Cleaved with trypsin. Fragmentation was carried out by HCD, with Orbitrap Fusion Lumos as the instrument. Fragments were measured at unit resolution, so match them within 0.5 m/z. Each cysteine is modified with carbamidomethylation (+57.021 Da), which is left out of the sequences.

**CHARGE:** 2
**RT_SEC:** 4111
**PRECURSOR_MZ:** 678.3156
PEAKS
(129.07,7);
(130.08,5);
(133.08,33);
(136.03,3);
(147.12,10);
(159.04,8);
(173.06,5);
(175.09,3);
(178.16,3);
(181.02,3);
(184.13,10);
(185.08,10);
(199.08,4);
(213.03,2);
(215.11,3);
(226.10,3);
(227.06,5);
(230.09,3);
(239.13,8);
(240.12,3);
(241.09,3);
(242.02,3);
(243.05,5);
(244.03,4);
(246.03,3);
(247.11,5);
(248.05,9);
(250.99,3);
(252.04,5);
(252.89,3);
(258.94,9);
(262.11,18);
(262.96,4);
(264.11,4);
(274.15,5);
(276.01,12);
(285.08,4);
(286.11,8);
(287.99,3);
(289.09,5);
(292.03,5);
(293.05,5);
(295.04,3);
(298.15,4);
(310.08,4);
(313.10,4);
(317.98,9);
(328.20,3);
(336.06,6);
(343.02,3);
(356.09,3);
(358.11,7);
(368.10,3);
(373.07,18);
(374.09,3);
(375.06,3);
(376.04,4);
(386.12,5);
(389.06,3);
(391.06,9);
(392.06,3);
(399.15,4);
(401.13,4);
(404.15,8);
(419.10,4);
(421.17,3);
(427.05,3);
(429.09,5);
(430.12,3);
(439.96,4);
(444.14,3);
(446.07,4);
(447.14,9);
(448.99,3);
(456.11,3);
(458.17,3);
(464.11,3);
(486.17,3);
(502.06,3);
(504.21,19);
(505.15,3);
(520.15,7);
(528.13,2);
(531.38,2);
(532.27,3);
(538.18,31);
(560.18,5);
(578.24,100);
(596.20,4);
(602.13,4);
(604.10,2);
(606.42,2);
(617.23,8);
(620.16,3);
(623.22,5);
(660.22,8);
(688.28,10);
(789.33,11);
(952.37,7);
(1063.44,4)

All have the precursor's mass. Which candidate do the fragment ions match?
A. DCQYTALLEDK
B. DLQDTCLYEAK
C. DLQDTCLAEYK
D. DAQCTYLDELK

Chosen: A (DCQYTALLEDK). The b and y ion matches total 10 for A, 3 for B, 4 for C and 5 for D.

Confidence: very strong, 99%
Labelled peaks: 129.07 y_1-H2O; 136.03 imm. Y; 147.12 y_1; 248.05 a_2; 258.94 b_2-NH3; 262.11 y_2; 276.01 b_2; 373.07 y_3-H2O; 376.04 a_3; 391.06 y_3; 392.06 y_3 M+1; 404.15 b_3; 486.17 y_4-H2O; 504.21 y_4; 505.15 y_4 M+1; 617.23 y_5; 688.28 y_6; 789.33 y_7; 952.37 y_8; 1063.44 y_9-NH3